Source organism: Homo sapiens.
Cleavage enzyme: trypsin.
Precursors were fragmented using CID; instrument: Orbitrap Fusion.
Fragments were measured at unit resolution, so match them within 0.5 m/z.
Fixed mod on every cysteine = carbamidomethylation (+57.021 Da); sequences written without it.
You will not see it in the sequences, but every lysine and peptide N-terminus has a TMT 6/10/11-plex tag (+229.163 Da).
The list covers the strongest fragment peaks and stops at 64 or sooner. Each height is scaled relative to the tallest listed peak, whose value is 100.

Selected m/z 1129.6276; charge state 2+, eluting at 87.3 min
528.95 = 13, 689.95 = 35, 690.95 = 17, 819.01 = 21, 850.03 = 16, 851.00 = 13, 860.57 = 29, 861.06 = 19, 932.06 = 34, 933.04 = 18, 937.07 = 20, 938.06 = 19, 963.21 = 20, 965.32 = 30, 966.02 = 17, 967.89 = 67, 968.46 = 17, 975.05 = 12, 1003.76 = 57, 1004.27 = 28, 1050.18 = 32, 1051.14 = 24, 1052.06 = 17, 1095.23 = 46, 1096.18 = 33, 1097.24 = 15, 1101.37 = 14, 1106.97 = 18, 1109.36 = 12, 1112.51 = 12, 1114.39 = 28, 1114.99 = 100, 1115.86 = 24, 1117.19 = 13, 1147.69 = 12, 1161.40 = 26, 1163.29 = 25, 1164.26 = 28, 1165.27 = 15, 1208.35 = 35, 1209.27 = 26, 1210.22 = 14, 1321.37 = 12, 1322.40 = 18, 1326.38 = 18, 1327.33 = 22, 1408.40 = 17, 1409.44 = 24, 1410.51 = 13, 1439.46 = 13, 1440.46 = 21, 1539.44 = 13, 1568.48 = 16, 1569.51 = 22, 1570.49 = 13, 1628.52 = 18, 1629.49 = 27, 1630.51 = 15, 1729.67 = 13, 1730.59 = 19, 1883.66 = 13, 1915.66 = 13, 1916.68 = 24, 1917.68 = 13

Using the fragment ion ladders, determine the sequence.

The precursor ion (m/z 1129.6276, charge 2+) has a neutral mass of 2257.241 Da.

y series (read from the C-terminus; start 19.018, water plus a proton):
y(n) 689.95: +670.93 = a gap of unknown composition
y(n) 819.01: +129.06 = E
y(n) 932.06: +113.05 = L/I
y(n) 1095.23: +163.17 = Y
y(n) 1208.35: +113.12 = L/I
y(n) 1321.37: +113.02 = L/I
y(n) 1408.40: +87.03 = S
y(n) 1628.52: +220.12 = a gap consistent with G + Y
y(n) 1729.67: +101.15 = T
y(n) 1915.66: +185.99 = W
Spacing between the final y ion and MH+: 342.59 = L/I with the terminal +229.16

b ladder from the N-terminus, baseline proton = 1.007:
b2 528.95: +527.94 = a gap consistent with L/I + W, after taking off the terminal +229.16
b(n) 850.03: +321.08 = a gap of unknown composition
b(n) 937.07: +87.04 = S
b(n) 1050.18: +113.11 = L/I
b(n) 1163.29: +113.11 = L/I
b(n) 1326.38: +163.09 = Y
b(n) 1439.46: +113.08 = L/I
b(n) 1568.48: +129.02 = E
Remaining mass between the last b ion and MH+ - H2O: 671.76 = a gap of unknown composition

That gives LWT[gap 220.12]SLLYLE[gap 670.93]; these steps do not settle the rest. L = Leu or Ile.

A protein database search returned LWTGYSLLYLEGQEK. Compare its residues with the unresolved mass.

The gap of 220.12 is GY, calculated 220.085.
The gap of 670.93 is GQEK(tmt), calculated 671.381.
Calculated mass 2257.240 Da; observed 2257.241 Da.

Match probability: 0.99
Peak annotations:
| m/z | ion |
|---|---|
| 689.95 | y4 |
| 819.01 | y5 |
| 932.06 | y6 |
| 1095.23 | y7 |
| 1208.35 | y8 |
| 1321.37 | y9 |
| 1408.40 | y10 |
| 1628.52 | y12 |
| 1729.67 | y13 |
| 1915.66 | y14 |
| 528.95 | b2 |
| 850.03 | b5 |
| 937.07 | b6 |
| 1050.18 | b7 |
| 1163.29 | b8 |
| 1326.38 | b9 |
| 1439.46 | b10 |
| 1568.48 | b11 |
| 690.95 | y4 13C |
| 933.04 | y6 13C |
| 1051.14 | b7 13C |
| 1096.18 | y7 13C |
| 1209.27 | y8 13C |